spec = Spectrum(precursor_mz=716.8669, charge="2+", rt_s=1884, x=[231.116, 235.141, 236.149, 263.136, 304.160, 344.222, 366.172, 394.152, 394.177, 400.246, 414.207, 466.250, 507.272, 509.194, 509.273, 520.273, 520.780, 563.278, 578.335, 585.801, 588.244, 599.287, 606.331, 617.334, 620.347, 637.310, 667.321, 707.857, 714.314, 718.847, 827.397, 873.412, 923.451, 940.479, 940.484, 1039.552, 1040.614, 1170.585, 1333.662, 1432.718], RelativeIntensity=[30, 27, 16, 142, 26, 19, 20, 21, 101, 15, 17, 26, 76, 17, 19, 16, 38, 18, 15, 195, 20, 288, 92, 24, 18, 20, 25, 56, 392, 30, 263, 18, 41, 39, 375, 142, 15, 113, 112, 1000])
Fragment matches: {"304.160": "y2", "599.287": "y5", "714.314": "y6", "827.397": "y7", "414.207": "y7++", "940.484": "y8", "1039.552": "y9", "520.273": "y9++", "1170.585": "y10", "585.801": "y10++", "1333.662": "y11", "667.321": "y11++", "263.136": "b2", "394.177": "b3", "606.331": "b5", "923.451": "y8-NH3", "235.141": "a2", "578.335": "a5", "707.857": "p-H2O++", "1432.718": "p", "231.116": "internal MV"}
Candidate: VYMVLIDHTGER (very strong, 99%)
PTMs: none
Elemental formula: C63H101N17O19S
Mass error: +0.8 ppm
Source protein: 3-hydroxyisobutyryl-CoA hydrolase (CCNA_01414, A0A0H3C7V7)
Organism: Caulobacter vibrioides
Precursor neutral mass: 1431.719 Da
Residues the ladder does not order: H8-G10, E11-R12

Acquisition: The sample was taken from Caulobacter vibrioides NA1000. Sample conditions: strain: NA1000; medium: PYE. Enzyme: trypsin. MS instrument: timsTOF Pro.